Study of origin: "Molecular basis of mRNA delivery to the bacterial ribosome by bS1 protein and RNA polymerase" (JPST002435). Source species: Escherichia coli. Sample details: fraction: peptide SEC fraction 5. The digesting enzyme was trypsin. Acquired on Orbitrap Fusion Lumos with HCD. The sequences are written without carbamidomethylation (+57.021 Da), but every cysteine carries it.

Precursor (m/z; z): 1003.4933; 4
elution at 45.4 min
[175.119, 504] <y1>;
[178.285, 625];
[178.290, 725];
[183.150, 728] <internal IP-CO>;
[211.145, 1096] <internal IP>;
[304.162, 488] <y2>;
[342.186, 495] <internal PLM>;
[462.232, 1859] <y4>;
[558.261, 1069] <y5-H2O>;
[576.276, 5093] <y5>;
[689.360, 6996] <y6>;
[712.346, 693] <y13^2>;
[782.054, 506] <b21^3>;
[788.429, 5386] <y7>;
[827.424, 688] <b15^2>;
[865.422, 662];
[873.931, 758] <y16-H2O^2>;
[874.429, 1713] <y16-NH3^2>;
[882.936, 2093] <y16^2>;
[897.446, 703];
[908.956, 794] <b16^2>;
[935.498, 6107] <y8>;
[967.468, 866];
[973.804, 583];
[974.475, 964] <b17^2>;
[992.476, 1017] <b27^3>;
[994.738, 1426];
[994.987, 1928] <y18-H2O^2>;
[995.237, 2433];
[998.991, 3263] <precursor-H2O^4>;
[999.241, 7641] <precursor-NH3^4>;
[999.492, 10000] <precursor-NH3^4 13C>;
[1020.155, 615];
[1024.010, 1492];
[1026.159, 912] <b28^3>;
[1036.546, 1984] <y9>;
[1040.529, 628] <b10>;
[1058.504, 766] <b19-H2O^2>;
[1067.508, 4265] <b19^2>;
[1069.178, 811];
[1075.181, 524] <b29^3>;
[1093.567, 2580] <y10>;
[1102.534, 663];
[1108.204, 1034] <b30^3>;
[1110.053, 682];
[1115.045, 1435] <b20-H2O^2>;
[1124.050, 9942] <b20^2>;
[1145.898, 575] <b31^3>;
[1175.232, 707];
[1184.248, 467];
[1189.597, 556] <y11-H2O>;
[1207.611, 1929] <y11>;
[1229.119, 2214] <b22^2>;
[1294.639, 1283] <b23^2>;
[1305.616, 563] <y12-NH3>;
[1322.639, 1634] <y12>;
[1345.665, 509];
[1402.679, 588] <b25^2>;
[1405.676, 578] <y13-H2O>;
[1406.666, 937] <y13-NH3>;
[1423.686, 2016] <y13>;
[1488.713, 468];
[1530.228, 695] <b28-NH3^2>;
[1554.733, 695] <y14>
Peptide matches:
* EAPEGTVKDIKEQEVYMGEIPLMTDNGTFVINGTER, probability 0.99
Modifications: none
Mass error: +3.8 ppm
Explained intensity: 87%
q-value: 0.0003
Protein's organism: Escherichia coli
Neutral mass: 4009.944 Da
Order not fixed by the main ion series: E1-I10, K11-V15, G18-E19, G33-T34